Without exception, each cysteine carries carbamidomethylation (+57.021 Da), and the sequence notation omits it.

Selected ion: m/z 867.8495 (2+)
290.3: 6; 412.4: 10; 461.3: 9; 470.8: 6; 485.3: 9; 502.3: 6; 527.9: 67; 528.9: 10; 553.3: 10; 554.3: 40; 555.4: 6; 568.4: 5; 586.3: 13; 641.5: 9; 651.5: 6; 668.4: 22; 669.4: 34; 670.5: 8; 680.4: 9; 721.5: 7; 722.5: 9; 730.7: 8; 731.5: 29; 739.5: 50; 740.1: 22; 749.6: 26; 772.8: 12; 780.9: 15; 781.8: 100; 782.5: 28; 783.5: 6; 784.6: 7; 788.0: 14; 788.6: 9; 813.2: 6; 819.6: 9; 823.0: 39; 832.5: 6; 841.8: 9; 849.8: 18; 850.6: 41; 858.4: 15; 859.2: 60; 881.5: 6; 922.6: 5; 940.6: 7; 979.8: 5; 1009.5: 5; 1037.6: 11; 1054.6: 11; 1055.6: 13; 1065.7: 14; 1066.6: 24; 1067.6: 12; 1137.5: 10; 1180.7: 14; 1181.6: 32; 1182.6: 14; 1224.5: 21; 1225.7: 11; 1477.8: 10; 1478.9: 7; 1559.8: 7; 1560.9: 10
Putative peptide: CPPGVSGTNCEDGCPK - fairly confident, 90%
Precursor error: +2.1 ppm | Protein match: Multiple epidermal growth factor-like domains protein 6 (MEGF6, O75095) | Neutral mass: 1733.684 Da | Order not shown by the fragments: P3-G4, G7-D12, G13-K16
Fragment matches:
412.4: b4
461.3: y4
739.5: y14²⁺
788.0: y15²⁺
859.2: precursor-H2O²⁺
1137.5: y10
1224.5: y11
1225.7: y11 M+1
1477.8: y14
1478.9: y14 M+1

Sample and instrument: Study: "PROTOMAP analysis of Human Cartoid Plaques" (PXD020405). The sample under study is from Homo sapiens. Sample conditions: material: carotid atherosclerotic plaque tissue; clinical group: carotid atherosclerosis; method: SDS-PAGE in-gel tryptic digest, label-free LC-MS/MS; fraction: gel band 2. Enzymatic digestion was performed using trypsin. The fragmentation method was CID. MS2 resolution: low (0.5 m/z tolerance).